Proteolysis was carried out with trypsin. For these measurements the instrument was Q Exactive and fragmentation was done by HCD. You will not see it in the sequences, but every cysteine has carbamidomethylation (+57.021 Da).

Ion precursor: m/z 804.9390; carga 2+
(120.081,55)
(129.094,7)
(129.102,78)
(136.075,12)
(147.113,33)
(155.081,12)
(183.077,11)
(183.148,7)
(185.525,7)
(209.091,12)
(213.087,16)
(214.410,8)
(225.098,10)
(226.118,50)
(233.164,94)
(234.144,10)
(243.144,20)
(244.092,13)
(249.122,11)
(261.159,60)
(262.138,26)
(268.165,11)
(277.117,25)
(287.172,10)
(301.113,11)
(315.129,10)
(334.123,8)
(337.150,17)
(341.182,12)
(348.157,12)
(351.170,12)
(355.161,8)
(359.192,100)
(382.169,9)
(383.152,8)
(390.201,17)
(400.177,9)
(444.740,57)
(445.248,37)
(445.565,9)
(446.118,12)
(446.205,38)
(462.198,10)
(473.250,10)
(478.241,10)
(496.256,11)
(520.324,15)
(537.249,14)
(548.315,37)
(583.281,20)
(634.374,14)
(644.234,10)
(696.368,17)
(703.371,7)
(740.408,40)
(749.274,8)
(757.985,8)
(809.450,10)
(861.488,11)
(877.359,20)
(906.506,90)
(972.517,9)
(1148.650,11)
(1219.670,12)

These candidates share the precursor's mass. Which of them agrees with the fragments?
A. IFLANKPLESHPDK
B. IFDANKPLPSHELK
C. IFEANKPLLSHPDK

C = IFEANKPLLSHPDK.

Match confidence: high
Fragment assignments: imm(F) (120.08), y1-H2O (129.10), y1 (147.11), internal PD (213.09), internal SH (225.10), a2 (233.16), internal NK (243.14), internal FE-CO (249.12), b2 (261.16), y2 (262.14), internal FE (277.12), internal EAN (315.13), y3-H2O (341.18), internal FEA (348.16), y3 (359.19), b3 (390.20), y8-NH3 2+ (445.25), internal FEAN (462.20), y4-H2O (478.24), y4 (496.26), b10-H2O 2+ (548.32), y5 (583.28), y6 (696.37), b6 (703.37), y7 (809.45), y8 (906.51), y10 (1148.65), y11 (1219.67)